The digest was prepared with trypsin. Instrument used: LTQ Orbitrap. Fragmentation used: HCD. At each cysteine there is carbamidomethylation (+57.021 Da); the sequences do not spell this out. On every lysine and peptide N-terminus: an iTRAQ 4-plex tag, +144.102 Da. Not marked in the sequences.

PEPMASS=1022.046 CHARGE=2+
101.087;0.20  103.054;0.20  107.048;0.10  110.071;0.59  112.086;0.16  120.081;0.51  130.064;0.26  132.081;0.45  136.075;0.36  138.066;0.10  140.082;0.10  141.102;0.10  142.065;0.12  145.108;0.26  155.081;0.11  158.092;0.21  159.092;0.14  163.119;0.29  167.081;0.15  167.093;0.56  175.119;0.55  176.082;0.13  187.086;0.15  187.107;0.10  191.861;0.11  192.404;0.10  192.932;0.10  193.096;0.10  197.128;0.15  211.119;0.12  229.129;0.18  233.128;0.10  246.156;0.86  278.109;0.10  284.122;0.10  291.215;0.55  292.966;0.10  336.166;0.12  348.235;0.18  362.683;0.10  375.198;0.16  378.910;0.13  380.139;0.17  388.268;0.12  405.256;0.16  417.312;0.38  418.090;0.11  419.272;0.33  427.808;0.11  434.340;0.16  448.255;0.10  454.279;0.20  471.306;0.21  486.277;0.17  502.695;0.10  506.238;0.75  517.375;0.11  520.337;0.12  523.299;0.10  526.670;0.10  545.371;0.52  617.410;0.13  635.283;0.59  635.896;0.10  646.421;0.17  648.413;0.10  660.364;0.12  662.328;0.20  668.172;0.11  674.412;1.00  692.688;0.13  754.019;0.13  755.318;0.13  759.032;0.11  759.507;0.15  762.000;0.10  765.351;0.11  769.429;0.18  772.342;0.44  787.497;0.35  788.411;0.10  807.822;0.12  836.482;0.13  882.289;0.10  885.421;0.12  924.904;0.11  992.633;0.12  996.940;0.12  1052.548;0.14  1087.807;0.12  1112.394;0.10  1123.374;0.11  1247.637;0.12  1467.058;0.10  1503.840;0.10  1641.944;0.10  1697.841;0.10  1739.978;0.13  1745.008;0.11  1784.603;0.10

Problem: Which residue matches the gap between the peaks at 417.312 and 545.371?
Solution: With a residue mass of 128.059, glutamine (Q) matches the gap of 128.059.

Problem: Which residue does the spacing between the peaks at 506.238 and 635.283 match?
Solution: The peaks are 129.045 apart, matching glutamate (E) with residue mass 129.043.

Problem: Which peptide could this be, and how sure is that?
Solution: KQELEEILHEMEAR
Match probability: 0.99
Other contenders: none found

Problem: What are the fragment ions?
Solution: 175.119 (y1); 246.156 (y2); 375.198 (y3); 506.238 (y4); 635.283 (y5); 772.342 (y6); 885.421 (y7); 417.312 (b1); 545.371 (b2); 674.412 (b3); 787.497 (b4); 769.429 (b10²⁺); 158.092 (y1-NH3); 229.129 (y2-NH3); 755.318 (y6-NH3); 517.375 (a2); 646.421 (a3); 110.071 (H immonium); 112.086 (R-NH3 immonium); 145.108 (tag ion)

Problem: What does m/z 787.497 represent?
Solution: The peak at m/z 787.497 is assigned to b4, which represents the first 4 residues (KQEL), charge 1+.

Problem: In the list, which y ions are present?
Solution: y1, y2, y3, y4, y5, y6 and y7.